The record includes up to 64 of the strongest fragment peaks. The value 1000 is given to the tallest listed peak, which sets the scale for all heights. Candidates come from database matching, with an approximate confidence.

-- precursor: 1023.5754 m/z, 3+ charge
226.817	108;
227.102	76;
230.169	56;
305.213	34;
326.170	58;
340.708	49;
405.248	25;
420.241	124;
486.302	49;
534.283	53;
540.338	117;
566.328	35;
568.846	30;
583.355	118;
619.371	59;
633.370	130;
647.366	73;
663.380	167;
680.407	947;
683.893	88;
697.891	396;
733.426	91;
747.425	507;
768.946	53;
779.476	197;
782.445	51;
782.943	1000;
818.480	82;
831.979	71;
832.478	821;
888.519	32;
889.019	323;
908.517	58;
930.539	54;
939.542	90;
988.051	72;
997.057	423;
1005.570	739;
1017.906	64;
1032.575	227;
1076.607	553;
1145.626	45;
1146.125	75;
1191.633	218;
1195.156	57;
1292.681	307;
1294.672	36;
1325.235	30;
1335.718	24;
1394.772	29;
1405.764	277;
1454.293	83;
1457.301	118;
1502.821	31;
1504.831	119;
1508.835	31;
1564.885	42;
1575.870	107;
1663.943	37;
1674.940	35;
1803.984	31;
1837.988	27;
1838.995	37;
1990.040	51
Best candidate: [TMTpro]-DNIK[TMTpro]GEEVAVLTDAPEVPPPITR
How sure: 0.99
Runners-up: none
Formula: C124[13C]14H228N30[15N]4O43
Calculated mass: 3067.7051 Da
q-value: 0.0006
Protein: Copper-containing nitrite reductase (Bd2608, Q6MK08)
Protein positions: 26-48
Species: Bdellovibrio bacteriovorus
Neutral mass: 3067.704 Da
Cleavage: one end was not made by the enzyme
Order taken from the database: P20-R23
Matched peaks: 227.102 = internal-PE; 305.213 = intact tag; 326.170 = internal-PEV; 340.708 = y6(2+); 405.248 = internal-PPPI; 420.241 = b1; 486.302 = y4; 534.283 = b2; 540.338 = b4(2+); 566.328 = y5-NH3; 568.846 = b5(2+); 583.355 = y5; 619.371 = a3; 633.370 = b6(2+); 647.366 = b3; 663.380 = y6-NH3; 680.407 = y6; 697.891 = b7(2+); 747.425 = b8(2+); 779.476 = y7; 782.943 = b9(2+); 832.478 = b10(2+); 889.019 = b11(2+); 908.517 = y8; 930.539 = b12-H2O(2+); 939.542 = b12(2+); 988.051 = b13-H2O(2+); 997.057 = b13(2+); 1005.570 = y9; 1017.906 = precursor-NH3(3+); 1032.575 = b14(2+); 1076.607 = y10; 1145.626 = b16(2+); 1146.125 = b16(2+) isotope; 1191.633 = y11; 1195.156 = b17(2+); 1292.681 = y12; 1325.235 = y22(2+); 1394.772 = b7; 1405.764 = y13; 1504.831 = y14; 1564.885 = b9; 1575.870 = y15; 1663.943 = b10; 1674.940 = y16; 1803.984 = y17; 1990.040 = y19

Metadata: For digestion, trypsin was used. Acquired on Orbitrap Fusion Lumos.